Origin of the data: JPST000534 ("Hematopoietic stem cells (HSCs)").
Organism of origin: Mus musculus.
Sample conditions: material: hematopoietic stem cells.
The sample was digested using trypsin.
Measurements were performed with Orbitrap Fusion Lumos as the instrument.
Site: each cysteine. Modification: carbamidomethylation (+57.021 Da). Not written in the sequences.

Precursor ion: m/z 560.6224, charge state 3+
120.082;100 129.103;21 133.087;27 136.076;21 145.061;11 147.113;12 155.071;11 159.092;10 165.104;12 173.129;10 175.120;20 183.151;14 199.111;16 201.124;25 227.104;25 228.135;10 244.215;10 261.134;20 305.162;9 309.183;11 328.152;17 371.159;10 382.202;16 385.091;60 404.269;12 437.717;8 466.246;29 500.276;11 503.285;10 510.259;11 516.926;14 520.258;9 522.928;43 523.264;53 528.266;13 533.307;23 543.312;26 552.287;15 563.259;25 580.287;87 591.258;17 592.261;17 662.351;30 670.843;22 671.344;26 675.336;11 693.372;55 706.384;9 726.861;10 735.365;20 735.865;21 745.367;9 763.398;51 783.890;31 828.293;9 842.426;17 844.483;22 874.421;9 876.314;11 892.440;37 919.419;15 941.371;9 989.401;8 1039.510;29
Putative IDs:
  LPETSLFETEETRK, secure
Mods: none
Chemical formula: C73H118N18O27
Calculated mass: 1678.8414 Da
Precursor mass error: +2.4 ppm
Intensity explained: 47%
Cleavages seen: 11 of 13
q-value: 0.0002
Protein match: Lysine--tRNA ligase (Kars1, Q99MN1)
Protein positions: 406-419
Species: Mus musculus
Precursor neutral mass: 1678.845 Da
Order not fixed by the main ion series: T4-S5, T12-R13
Assigned peaks: imm. F 120.082; y_1-H2O 129.103; y_1 147.113; a_2 183.151; internal PET 328.152; y_6²⁺ 382.202; y_3 404.269; y_7-H2O²⁺ 437.717; a_5 500.276; b_5-H2O 510.259; y_8²⁺ 520.258; y_13³⁺ 522.928; y_13³⁺+i 523.264; b_5 528.266; y_4 533.307; y_5 662.351; y_11²⁺ 670.843; y_11²⁺+i 671.344; internal PETSLF 675.336; y_12²⁺ 735.365; y_12²⁺+i 735.865; y_6 763.398; y_13²⁺ 783.890; y_7-H2O 874.421; y_7 892.440; y_8 1039.510